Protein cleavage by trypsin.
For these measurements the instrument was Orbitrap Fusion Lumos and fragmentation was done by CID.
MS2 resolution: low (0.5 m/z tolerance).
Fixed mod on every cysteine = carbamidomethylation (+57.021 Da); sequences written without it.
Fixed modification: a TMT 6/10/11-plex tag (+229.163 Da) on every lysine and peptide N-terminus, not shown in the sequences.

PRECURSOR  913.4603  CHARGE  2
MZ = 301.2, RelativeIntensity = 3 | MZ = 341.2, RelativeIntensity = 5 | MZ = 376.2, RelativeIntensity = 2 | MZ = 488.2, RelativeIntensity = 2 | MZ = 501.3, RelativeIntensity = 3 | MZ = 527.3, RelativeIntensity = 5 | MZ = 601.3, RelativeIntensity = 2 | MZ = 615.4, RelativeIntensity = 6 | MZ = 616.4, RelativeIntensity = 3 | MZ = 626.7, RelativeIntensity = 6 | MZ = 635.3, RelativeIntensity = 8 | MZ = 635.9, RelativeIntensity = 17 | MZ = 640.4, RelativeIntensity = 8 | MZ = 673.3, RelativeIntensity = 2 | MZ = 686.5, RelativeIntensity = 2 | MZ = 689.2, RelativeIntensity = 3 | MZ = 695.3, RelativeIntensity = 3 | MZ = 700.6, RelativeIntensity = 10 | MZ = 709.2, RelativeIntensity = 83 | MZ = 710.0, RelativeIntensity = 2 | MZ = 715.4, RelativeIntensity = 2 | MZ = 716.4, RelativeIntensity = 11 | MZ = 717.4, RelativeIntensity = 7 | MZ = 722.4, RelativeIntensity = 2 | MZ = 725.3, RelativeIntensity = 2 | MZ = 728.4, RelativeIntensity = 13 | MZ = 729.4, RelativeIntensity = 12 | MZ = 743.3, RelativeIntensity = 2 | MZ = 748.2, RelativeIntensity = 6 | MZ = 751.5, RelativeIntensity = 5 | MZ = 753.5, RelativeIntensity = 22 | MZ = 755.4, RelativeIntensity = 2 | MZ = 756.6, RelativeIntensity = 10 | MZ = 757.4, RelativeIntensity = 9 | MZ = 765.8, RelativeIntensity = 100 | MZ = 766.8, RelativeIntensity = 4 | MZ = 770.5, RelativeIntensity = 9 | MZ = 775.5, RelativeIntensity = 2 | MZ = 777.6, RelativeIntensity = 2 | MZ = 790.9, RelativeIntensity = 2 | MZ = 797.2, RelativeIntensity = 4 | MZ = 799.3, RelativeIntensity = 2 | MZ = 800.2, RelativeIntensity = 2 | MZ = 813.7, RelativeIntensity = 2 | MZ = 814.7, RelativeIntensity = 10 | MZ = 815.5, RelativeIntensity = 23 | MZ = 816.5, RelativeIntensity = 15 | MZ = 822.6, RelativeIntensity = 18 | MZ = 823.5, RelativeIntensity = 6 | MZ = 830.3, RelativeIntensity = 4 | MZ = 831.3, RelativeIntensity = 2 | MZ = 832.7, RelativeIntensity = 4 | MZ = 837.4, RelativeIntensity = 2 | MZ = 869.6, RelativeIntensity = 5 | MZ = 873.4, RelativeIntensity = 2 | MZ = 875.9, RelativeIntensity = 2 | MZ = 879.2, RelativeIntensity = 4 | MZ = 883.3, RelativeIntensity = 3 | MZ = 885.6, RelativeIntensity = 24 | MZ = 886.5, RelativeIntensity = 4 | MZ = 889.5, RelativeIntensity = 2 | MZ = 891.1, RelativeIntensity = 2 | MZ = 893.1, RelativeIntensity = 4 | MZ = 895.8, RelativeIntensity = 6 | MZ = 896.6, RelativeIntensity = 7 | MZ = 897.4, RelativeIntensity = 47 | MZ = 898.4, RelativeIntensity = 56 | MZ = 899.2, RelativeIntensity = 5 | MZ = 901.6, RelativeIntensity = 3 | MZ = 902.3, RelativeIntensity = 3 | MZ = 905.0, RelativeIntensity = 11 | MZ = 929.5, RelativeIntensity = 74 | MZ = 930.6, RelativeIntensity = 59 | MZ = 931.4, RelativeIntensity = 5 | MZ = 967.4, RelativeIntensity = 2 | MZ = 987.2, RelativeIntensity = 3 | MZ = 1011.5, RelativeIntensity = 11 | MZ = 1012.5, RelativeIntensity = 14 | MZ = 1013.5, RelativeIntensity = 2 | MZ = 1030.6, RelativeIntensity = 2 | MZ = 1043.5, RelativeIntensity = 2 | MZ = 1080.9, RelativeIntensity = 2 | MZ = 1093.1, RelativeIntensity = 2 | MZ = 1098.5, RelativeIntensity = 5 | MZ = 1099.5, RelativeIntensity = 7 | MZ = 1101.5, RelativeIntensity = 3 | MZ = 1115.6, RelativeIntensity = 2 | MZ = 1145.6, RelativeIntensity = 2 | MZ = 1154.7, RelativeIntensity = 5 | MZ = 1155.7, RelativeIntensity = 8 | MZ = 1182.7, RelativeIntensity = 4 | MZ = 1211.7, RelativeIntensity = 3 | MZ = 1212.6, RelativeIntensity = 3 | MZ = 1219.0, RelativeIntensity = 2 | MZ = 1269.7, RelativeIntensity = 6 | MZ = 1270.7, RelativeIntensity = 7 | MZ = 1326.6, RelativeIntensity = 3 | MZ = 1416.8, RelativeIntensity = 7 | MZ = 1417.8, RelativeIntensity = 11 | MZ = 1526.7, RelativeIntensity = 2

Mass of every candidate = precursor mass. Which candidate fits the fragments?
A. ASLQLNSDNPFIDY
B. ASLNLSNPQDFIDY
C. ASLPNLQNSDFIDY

Which one? B, ASLNLSNPQDFIDY.

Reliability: 99%
What each peak is:
y7	897.4
y8	1011.5
y9	1098.5
y10	1211.7
b1	301.2
b3	501.3
b4	615.4
b5	728.4
b6	815.5
b7	929.5
b9	1154.7
b10	1269.7
b11	1416.8
b6 13C	816.5